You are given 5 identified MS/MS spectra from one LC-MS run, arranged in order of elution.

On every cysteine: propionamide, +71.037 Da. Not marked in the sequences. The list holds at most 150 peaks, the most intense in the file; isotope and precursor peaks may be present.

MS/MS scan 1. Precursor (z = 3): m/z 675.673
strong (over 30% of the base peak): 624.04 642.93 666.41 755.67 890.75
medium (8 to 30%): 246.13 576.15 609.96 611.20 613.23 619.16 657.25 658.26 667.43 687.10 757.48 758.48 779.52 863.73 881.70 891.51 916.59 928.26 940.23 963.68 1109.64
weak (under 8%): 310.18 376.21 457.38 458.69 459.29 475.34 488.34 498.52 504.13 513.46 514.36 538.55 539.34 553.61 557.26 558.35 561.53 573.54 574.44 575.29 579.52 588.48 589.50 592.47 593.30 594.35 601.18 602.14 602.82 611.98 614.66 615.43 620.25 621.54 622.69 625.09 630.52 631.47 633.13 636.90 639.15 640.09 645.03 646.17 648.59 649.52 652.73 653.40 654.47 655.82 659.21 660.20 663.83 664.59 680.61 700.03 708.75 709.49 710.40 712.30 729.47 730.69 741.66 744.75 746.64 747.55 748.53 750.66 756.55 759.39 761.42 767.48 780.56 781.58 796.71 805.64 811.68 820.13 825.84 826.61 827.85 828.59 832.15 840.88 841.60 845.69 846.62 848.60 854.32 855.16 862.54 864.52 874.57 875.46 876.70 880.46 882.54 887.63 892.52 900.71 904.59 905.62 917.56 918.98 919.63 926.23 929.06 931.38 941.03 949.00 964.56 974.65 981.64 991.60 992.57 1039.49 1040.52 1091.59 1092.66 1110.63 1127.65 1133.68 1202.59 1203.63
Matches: {"VAESEHGGITQHIGAYEVK": "firm, 99%"}
Bond coverage: 12 of 18; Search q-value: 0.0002
Peak identities:
246.13 y2
576.15 y16^3
619.16 y17^3
624.04 b12^2
642.93 y18^3
653.40 b6
654.47 b6 isotope
658.26 y12^2
666.41 y6
667.43 y6 isotope
687.10 y13^2
755.67 y14^2
779.52 y7
780.56 y7 isotope
863.73 y16^2
880.46 b9
881.70 b17-H2O^2
890.75 b17^2
916.59 y8
917.56 y8 isotope
928.26 y17^2
940.23 b18^2
963.68 y18^2
1109.64 b11
1110.63 b11 isotope

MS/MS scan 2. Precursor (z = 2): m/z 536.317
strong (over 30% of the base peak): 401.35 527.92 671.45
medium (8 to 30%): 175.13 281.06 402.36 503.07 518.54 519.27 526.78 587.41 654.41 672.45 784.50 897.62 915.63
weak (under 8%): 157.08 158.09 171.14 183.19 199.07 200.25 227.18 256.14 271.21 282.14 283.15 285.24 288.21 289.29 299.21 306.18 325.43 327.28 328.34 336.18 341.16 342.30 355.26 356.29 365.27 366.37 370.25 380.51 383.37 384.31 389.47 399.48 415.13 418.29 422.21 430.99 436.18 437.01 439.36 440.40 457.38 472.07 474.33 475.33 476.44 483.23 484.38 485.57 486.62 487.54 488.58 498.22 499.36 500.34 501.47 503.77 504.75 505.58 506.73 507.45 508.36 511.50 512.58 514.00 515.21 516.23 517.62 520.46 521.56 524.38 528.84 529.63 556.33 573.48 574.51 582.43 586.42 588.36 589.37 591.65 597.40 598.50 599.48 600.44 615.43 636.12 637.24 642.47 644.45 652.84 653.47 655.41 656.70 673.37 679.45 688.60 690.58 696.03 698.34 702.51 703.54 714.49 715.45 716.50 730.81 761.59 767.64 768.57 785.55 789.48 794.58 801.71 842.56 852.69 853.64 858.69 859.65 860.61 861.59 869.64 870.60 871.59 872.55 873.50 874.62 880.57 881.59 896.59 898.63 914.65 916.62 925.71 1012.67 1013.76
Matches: {"RGGVSVDLLR": "firm, 99%"}
Bond coverage: 6 of 9; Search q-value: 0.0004
Peak identities:
175.13 y1
384.31 y3-NH3
401.35 y3
402.36 y3 isotope
556.33 b6
597.40 y5-H2O
598.50 y5-H2O isotope
654.41 b7-NH3
655.41 b7-NH3 isotope
671.45 b7
672.45 b7 isotope
702.51 y6
703.54 y6 isotope
784.50 b8
785.55 b8 isotope
869.64 a9
897.62 b9
915.63 y9
916.62 y9 isotope

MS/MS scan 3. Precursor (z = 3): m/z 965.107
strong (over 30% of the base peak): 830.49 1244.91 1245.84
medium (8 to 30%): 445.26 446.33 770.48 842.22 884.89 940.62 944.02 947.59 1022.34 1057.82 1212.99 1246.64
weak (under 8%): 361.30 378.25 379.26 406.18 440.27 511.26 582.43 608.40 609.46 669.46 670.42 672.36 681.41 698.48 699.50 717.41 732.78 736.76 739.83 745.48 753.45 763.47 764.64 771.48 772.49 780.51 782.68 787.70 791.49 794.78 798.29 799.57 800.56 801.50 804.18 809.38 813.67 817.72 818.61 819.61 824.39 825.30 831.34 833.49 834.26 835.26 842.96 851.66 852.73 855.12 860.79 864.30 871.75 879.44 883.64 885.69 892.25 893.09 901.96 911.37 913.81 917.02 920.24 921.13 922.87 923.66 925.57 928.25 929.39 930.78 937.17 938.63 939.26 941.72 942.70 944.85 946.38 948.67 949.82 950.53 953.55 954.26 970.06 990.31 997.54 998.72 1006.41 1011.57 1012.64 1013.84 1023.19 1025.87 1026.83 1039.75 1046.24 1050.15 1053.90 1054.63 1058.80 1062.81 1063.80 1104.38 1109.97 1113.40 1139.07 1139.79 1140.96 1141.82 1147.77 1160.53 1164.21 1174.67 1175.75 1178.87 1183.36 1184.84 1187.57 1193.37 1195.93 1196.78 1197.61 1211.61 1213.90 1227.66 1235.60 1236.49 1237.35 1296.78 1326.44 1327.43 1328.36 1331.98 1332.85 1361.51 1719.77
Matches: {"GANYPNYAM(+15.99)NVGHQGEYAGITSAAHAGR": "firm, 99%"}
Bond coverage: 14 of 27; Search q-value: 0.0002
Peak identities:
406.18 b4
440.27 y4
511.26 y5
582.43 y6
669.46 y7
670.42 y7 isotope
770.48 y8
771.48 y8 isotope
780.51 b7
830.49 y24^3
842.22 y17^2
884.89 y25^3
940.62 y10
941.72 y10 isotope
1011.57 y11
1012.64 y11 isotope
1022.34 y20^2
1057.82 y21^2
1139.07 y22^2
1174.67 y12
1175.75 y12 isotope
1211.61 b11
1244.91 y24^2

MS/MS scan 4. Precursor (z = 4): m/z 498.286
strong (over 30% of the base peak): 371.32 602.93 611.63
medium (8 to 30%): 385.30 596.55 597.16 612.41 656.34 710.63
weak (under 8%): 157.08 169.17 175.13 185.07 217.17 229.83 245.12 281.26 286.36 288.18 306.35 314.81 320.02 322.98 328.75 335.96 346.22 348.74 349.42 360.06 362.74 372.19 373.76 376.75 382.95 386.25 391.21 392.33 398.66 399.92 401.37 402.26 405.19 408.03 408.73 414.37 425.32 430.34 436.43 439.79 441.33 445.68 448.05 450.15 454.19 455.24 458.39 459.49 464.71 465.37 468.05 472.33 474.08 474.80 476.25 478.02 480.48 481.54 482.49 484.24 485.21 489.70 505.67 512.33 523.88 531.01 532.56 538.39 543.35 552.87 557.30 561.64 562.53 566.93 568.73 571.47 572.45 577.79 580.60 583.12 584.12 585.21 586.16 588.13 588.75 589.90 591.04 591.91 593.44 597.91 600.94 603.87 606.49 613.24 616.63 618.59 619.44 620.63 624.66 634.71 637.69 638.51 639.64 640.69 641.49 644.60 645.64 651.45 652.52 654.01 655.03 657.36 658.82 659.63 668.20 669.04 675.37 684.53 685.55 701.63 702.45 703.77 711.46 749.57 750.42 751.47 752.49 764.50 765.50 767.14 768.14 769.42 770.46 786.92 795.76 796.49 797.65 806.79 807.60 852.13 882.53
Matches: {"ALGHNYIGTEHLLLGLIR": "firm, 99%"}
Bond coverage: 9 of 17; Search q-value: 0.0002
Peak identities:
185.07 b2
328.75 b6^2
385.30 b7^2
458.39 y4
459.49 y4 isotope
571.47 y5
572.45 y5 isotope
583.12 y10^2
602.93 y16^3
611.63 y11^2
640.69 y17^3
654.01 b12^2
656.34 b6
657.36 b6 isotope
668.20 y12^2
710.63 b13^2
795.76 b15^2

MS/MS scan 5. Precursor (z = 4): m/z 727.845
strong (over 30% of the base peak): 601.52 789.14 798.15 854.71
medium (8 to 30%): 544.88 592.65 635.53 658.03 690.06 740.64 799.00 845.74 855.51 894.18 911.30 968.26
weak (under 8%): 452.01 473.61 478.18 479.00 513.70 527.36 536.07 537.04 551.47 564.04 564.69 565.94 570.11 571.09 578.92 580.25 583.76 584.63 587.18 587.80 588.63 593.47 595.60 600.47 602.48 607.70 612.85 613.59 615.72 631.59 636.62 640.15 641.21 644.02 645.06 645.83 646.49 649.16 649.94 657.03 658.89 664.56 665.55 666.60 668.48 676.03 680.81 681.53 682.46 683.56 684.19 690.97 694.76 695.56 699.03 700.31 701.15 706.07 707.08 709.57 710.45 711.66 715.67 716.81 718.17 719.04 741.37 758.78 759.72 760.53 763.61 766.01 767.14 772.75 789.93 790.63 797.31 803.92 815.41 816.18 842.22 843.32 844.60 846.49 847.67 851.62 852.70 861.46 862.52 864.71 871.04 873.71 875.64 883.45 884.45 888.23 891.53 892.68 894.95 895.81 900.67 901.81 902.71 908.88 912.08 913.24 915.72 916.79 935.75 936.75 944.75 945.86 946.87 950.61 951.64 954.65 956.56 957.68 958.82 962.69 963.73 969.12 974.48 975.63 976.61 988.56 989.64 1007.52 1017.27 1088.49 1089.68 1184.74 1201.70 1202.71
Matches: {"ADDGHTYTLNLIDTPGHVDFTYEVSK": "good, 90%"}
Bond coverage: 7 of 25; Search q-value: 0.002
Peak identities:
544.88 b10^2
601.52 b11^2
658.03 b12^2
690.06 y12^2
740.64 y13^2
789.14 y14-H2O^2
798.15 y14^2
845.74 y15-H2O^2
854.71 y15^2
861.46 b8
911.30 y16^2 or b17^2
968.26 y17^2
974.48 b9
975.63 b9 isotope
1088.49 b10
1089.68 b10 isotope
1201.70 b11
1202.71 b11 isotope

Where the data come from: Digest: trypsin. Instrument = LTQ Orbitrap Velos; fragmentation = CID. MS2 resolution: low (0.5 m/z tolerance).